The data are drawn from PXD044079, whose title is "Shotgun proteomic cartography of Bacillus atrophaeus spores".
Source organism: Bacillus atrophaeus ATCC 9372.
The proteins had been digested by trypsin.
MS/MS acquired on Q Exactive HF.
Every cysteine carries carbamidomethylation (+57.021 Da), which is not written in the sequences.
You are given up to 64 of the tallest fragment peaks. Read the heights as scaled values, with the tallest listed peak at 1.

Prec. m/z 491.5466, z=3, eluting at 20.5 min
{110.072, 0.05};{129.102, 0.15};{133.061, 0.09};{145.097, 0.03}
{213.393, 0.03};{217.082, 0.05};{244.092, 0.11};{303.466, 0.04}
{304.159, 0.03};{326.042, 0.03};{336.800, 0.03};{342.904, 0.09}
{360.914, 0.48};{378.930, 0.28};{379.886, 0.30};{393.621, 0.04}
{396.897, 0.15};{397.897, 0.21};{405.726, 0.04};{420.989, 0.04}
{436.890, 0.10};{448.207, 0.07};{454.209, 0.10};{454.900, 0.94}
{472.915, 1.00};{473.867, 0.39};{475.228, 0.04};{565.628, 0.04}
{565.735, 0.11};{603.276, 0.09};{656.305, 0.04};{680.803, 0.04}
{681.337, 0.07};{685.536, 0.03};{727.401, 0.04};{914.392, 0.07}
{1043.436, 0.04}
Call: DQVSEEETNHER
Probability: 0.90
Monoisotopic mass: 1471.6175 Da; Precursor error: +0.3 ppm; Bond coverage: 6 of 11; Source protein: Elongation factor Ts (tsf, A0ABM5LWE4); Taxon: Bacillus atrophaeus; Precursor neutral mass: 1471.618 Da
Assignments:
{110.072, 0.05} <H immonium>;{129.102, 0.15} <none>;{133.061, 0.09} <none>;{145.097, 0.03} <none>
{213.393, 0.03} <none>;{217.082, 0.05} <none>;{244.092, 0.11} <b(2)>;{303.466, 0.04} <none>
{304.159, 0.03} <y(2)>;{326.042, 0.03} <none>;{336.800, 0.03} <none>;{342.904, 0.09} <none>
{360.914, 0.48} <none>;{378.930, 0.28} <none>;{379.886, 0.30} <none>;{393.621, 0.04} <none>
{396.897, 0.15} <none>;{397.897, 0.21} <none>;{405.726, 0.04} <none>;{420.989, 0.04} <none>
{436.890, 0.10} <none>;{448.207, 0.07} <none>;{454.209, 0.10} <none>;{454.900, 0.94} <none>
{472.915, 1.00} <none>;{473.867, 0.39} <none>;{475.228, 0.04} <none>;{565.628, 0.04} <none>
{565.735, 0.11} <y(9)++>;{603.276, 0.09} <none>;{656.305, 0.04} <y(5)>;{680.803, 0.04} <none>
{681.337, 0.07} <none>;{685.536, 0.03} <none>;{727.401, 0.04} <none>;{914.392, 0.07} <y(7)>
{1043.436, 0.04} <y(8)>